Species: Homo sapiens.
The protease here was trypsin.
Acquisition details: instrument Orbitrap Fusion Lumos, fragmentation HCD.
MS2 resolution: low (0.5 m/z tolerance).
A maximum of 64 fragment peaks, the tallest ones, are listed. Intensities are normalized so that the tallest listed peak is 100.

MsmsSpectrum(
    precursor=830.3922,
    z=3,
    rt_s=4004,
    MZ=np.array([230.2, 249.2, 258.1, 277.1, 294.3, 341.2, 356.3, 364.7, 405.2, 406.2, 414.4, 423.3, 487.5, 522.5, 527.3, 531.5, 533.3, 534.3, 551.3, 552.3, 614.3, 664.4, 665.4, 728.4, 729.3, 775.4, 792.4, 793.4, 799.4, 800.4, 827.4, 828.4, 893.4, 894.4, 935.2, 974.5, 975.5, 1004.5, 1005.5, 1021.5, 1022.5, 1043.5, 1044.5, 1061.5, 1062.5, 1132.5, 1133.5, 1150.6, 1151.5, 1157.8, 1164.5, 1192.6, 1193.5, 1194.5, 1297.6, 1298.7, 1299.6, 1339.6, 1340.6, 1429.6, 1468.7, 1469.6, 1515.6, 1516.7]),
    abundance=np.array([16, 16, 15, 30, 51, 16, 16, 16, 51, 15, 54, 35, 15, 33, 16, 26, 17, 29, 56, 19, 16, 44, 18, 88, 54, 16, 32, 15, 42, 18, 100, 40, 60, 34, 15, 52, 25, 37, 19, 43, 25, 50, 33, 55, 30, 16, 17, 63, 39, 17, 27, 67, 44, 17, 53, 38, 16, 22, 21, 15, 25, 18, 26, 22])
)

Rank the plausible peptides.
* RAGGANSNVFSMFEQTQIQEFK (fairly high)

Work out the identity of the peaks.
b9 = 827.4, b8 = 728.4, b12 = 1192.6, y9 = 1150.6, y7 = 893.4, y4 = 551.3, b11 = 1061.5, b8 isotope = 729.3, b9 2+ = 414.4, y10 = 1297.6, b10 = 974.5, y2 = 294.3, b12 isotope = 1193.5, y5 = 664.4, y8 = 1021.5, b9 isotope = 828.4, y9 isotope = 1151.5, y10 isotope = 1298.7, y8-NH3 = 1004.5, y3 = 423.3, y7 isotope = 894.4, b11-H2O 2+ = 522.5, y6 = 792.4, y2-NH3 = 277.1, b11 isotope = 1062.5, y4-NH3 = 534.3, b11 2+ = 531.5, y12 = 1515.6, b10 isotope = 975.5, b14 = 1468.7, y8 isotope = 1022.5, y12 isotope = 1516.7, b13 = 1339.6, b13 isotope = 1340.6, y8-NH3 isotope = 1005.5, y4 isotope = 552.3, y5 isotope = 665.4, b14 isotope = 1469.6, y4-H2O = 533.3, y9-NH3 = 1133.5, y6-NH3 = 775.4, b6 = 527.3, y9-H2O = 1132.5, b7 = 614.3, b8 2+ = 364.7, y6 isotope = 793.4

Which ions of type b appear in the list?
b6, b7, b8, b9, b10, b11, b12, b13 and b14.